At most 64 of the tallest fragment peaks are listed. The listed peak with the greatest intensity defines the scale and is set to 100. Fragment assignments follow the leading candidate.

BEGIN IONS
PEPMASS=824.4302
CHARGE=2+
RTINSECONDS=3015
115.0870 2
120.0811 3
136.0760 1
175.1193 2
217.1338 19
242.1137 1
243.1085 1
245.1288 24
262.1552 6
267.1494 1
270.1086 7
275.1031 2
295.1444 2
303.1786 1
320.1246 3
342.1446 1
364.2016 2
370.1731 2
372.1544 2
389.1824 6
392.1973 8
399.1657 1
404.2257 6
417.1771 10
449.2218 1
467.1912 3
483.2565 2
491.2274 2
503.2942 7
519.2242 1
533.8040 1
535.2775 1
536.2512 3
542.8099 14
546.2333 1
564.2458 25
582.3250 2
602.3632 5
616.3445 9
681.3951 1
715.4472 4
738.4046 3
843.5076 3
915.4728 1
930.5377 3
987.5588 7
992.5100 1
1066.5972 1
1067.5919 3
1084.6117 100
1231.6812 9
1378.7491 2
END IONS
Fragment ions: y10 1084.6117 | b5 564.2458 | internal PF 245.1288 | internal PF-28 217.1338 | y10(2+) 542.8099 | b4 417.1771 | y11 1231.6812 | y11(2+) 616.3445 | internal PFF 392.1973 | y9 987.5588 | b3 270.1086 | y4 503.2942 | a4 389.1824 | y3 404.2257 | y5 602.3632 | y6 715.4472 | y13(2+) 738.4046 | a5 536.2512 | imm. F 120.0811 | y7 843.5076 | y8 930.5377 | y10-17 1067.5919 | internal PGSQL 483.2565 | y1 175.1193 | internal PGSQLV 582.3250 | internal PGSQ 370.1731 | internal FF 295.1444 | y12 1378.7491 | y10-18 1066.5972 | internal FF-28 267.1494 | b5-18 546.2333 | a3 242.1137 | y2 303.1786 | y10-18(2+) 533.8040 | internal FFPG 449.2218 | b4-18 399.1657
Assignment: GDPFFPGSQLVVTQR 99%
Modified residues: none
Error: +2.5 ppm
Matched intensity: 91%
Cleavages seen: 13 of 14

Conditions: The sample is from Homo sapiens. The data were collected using HCD fragmentation.